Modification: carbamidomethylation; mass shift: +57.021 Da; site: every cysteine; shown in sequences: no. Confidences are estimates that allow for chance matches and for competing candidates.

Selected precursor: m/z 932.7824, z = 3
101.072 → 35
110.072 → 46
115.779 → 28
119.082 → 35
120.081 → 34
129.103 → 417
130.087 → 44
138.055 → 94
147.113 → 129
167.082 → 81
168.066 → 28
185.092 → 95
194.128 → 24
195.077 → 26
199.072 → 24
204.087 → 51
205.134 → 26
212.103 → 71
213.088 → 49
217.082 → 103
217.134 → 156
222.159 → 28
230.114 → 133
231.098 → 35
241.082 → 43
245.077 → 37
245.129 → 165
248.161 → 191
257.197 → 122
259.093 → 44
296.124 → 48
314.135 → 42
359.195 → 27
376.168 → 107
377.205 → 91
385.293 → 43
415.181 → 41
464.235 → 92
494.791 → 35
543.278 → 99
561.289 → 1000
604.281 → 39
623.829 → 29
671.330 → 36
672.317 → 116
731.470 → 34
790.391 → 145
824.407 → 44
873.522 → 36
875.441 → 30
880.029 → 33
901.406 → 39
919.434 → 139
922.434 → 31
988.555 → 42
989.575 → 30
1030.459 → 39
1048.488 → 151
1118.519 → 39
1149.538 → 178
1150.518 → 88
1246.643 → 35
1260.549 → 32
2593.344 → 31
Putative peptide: KKKPFMLDEEGDTQTEETQPSETK
Reliability: 0.99
Runners-up: none found
Modifications: none
Precursor mass error: +2.9 ppm
Share of listed intensity explained: 87%
Backbone bonds with an ion: 14 of 23
Protein: Eukaryotic translation initiation factor 2 subunit 2 (EIF2S2, P20042)
Protein positions: 19-42
Precursor neutral mass: 2795.325 Da
Peak labels: y5 561.289, b2++ 129.103, y2 248.161, y10 1149.538, internal PF 245.129, internal PF-CO 217.134, y9 1048.488, y7 790.391, y8 919.434, internal TQ 230.114, y1 147.113, b2 257.197, y6-NH3 672.317, internal PFM 376.168, internal DT 217.082, y5-H2O 543.278, internal PS 185.092, y4 464.235, y3 377.205, internal PS-H2O 167.082, internal TQ-H2O 212.103, internal TE-H2O 213.088, internal PSE-H2O 296.124, y1-NH3 130.087, internal EE 259.093, b14++ 824.407, b3 385.293, internal EE-H2O 241.082, internal PSE 314.135, b8 988.555, internal PSET 415.181, internal PFMLD 604.281, y9-H2O 1030.459, b19++ 1118.519, internal DE 245.077, y6-H2O 671.330, b7 873.522, imm. Q 101.072, internal TE 231.098, b8++ 494.791, b10 1246.643, imm. F 120.081, y11-NH3 1260.549, b10++ 623.829, y3-H2O 359.195, internal DT-H2O 199.072

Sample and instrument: The sample was taken from Homo sapiens. Sample details: strain: primary human umbilical vein endothelial cells (HUVEC); material: cells; extract: nuclear protein fraction; treatment: untreated control; method: Q Exactive, data-dependent label-free. Protein digestion was performed with trypsin. Peptide fragmentation: HCD.